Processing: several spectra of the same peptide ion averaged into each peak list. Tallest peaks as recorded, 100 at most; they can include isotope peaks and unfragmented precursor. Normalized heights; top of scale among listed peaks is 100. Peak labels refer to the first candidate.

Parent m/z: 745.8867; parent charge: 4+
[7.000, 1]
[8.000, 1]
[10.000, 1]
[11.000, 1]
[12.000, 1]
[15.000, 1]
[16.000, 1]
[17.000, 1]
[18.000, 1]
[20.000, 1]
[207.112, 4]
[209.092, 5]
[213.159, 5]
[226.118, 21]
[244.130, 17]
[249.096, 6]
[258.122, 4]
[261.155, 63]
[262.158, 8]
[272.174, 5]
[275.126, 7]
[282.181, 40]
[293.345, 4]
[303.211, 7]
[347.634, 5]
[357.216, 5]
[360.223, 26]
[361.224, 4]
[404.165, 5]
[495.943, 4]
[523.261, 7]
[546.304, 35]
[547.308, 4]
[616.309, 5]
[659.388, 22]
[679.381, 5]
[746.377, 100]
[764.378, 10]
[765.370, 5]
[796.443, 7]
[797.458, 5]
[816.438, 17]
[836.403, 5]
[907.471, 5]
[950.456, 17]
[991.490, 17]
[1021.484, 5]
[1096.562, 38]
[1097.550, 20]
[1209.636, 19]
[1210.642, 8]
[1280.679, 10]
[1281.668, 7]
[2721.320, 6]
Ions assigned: [(213.159, "VL internal"), (244.130, "y2-NH3"), (261.155, "y2"), (262.158, "y2 isotope"), (275.126, "HH internal"), (282.181, "b3-H2O"), (357.216, "TALA internal"), (360.223, "y3"), (361.224, "y3 isotope"), (404.165, "EHH internal"), (546.304, "y4"), (547.308, "y4 isotope"), (659.388, "y5"), (679.381, "b6"), (796.443, "y6"), (797.458, "y6 isotope"), (816.438, "b7"), (907.471, "b24 3+"), (1096.562, "y9"), (1097.550, "y9 isotope"), (1209.636, "y10"), (1210.642, "y10 isotope"), (1280.679, "y11"), (1281.668, "y11 isotope")]
Proposed peptide: VTVLEHHPHYAMTALALGDQHLWVNK
Probability correct: 90%
Modifications: none | Species: Escherichia coli | Order not fixed by the main ion series: V1-H6, P8-L15, G18-Q20, N25-K26

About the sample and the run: Organism: Escherichia coli. MS/MS fragmentation: HCD.